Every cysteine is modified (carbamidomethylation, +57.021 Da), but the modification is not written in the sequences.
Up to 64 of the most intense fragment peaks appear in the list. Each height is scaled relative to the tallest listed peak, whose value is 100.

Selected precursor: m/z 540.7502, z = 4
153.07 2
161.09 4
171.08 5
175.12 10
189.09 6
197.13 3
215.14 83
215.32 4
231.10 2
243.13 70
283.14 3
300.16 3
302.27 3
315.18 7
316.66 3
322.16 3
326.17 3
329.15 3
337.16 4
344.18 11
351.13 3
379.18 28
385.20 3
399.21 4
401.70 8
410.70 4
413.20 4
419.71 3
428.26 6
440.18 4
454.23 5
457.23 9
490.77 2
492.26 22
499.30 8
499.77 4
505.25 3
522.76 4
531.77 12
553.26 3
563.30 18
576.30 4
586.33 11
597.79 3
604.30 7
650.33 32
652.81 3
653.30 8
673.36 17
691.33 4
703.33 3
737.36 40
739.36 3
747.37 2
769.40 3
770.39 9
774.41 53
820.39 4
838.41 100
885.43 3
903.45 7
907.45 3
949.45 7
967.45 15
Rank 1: RWNFSM(ox)QDATHGNSLSHR [90%]
Molecular formula: C90H134N32O29S; Precursor mass error: +0.1 ppm; Bonds covered: 8 of 17; Order not shown by the fragments: R1-N3, M6-Q7, D8-T10, G12-L15, S16-H17
Peaks accounted for:
153.07 2 ?
161.09 4 ?
171.08 5 ?
175.12 10 y1
189.09 6 ?
197.13 3 ?
215.14 83 ?
215.32 4 ?
231.10 2 ?
243.13 70 ?
283.14 3 ?
300.16 3 ?
302.27 3 ?
315.18 7 ?
316.66 3 ?
322.16 3 ?
326.17 3 ?
329.15 3 ?
337.16 4 b5-H2O^2
344.18 11 ?
351.13 3 ?
379.18 28 ?
385.20 3 ?
399.21 4 y3
401.70 8 ?
410.70 4 ?
413.20 4 ?
419.71 3 ?
428.26 6 ?
440.18 4 ?
454.23 5 y8^2
457.23 9 b3
490.77 2 ?
492.26 22 ?
499.30 8 ?
499.77 4 ?
505.25 3 ?
522.76 4 ?
531.77 12 y10-NH3^2
553.26 3 ?
563.30 18 ?
576.30 4 a4
586.33 11 ?
597.79 3 y11^2
604.30 7 b4
650.33 32 ?
652.81 3 y12-H2O^2
653.30 8 y12-NH3^2
673.36 17 ?
691.33 4 b5
703.33 3 ?
737.36 40 ?
739.36 3 ?
747.37 2 ?
769.40 3 ?
770.39 9 y7
774.41 53 ?
820.39 4 ?
838.41 100 ?
885.43 3 ?
903.45 7 ?
907.45 3 y8
949.45 7 ?
967.45 15 ?
Likely also present: LETSSALGM(ox)R (2+, m/z 540.77): b2 (243.13), y2 (322.16), b3 (344.18), y3 (379.18), y4 (492.26), y5 (563.30), y6 (650.33), y7 (737.36), y8 (838.41), y9 (967.45)

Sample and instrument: For digestion, trypsin was used. The spectra come from Q Exactive HF-X, and fragmentation was by HCD.